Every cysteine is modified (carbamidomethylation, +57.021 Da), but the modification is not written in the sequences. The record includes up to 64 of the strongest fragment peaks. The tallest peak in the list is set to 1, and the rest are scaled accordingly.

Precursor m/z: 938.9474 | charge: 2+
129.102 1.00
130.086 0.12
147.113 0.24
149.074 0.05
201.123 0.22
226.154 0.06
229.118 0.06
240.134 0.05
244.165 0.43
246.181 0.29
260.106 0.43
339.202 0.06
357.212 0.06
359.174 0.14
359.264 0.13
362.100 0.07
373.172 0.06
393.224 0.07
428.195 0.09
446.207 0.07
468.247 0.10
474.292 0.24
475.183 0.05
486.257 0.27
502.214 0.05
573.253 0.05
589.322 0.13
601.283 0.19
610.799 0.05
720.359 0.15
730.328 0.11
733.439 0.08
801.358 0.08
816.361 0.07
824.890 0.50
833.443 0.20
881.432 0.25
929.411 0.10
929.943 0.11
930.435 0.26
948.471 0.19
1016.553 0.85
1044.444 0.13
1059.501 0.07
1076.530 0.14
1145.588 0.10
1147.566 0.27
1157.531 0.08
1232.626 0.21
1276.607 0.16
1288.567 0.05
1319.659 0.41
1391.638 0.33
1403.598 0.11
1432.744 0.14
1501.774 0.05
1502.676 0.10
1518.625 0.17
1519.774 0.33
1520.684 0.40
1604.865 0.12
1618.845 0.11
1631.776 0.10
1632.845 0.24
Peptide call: DLKEDEAQDLMDDIVK
Estimated probability: 99%
Not ruled out: none in contention
Molecular formula: C78H129N19O32S
Intensity explained: 63%
Bonds covered: 15 of 15
Source protein: Uncharacterized protein (PSYICH_LOCUS2143, A0A9P0CI49)
Taxon: Psylliodes chrysocephalus
Precursor neutral mass: 1875.880 Da
Stretches of unproven order: none
Matched peaks: 129.102 is y1-H2O | 130.086 is y1-NH3 | 147.113 is y1 | 201.123 is a2 | 229.118 is b2 | 246.181 is y2 | 339.202 is b3-H2O | 357.212 is b3 | 359.264 is y3 | 362.100 is int(MDD) | 373.172 is int(KED) | 468.247 is b4-H2O | 474.292 is y4 | 475.183 is int(DLMD) | 486.257 is b4 | 502.214 is int(KEDE) | 589.322 is y5 | 601.283 is b5 | 720.359 is y6 | 730.328 is b6 | 801.358 is b7 | 816.361 is b14^2 | 824.890 is y14^2 | 833.443 is y7 | 881.432 is y15^2 | 929.943 is p-H2O^2 | 930.435 is p-NH3^2 | 948.471 is y8 | 1044.444 is b9 | 1059.501 is y9-NH3 | 1076.530 is y9 | 1147.566 is y10 | 1157.531 is b10 | 1276.607 is y11 | 1288.567 is b11 | 1391.638 is y12 | 1403.598 is b12 | 1502.676 is y13-H2O | 1518.625 is b13 | 1520.684 is y13
Likely also present: MQVSLSSEPGEGGIIAFR (2+), giving 260.106 is b2 | 359.174 is b3 | 393.224 is y3 | 446.207 is b4 | 733.439 is y7 | 1016.553 is y10 | 1145.588 is y11 | 1232.626 is y12 | 1319.659 is y13 | 1432.744 is y14 | 1519.774 is y15 | 1618.845 is y16

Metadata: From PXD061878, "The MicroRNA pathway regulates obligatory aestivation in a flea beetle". Biological source: Psylliodes chrysocephalus. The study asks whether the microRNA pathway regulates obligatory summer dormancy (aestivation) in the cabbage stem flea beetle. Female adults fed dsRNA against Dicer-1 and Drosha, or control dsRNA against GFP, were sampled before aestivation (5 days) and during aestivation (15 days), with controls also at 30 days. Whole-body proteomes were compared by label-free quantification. Recorded for this sample: material: whole body, adult females (pool of 4). Cleaved with trypsin. Instrument = Q Exactive; fragmentation = HCD.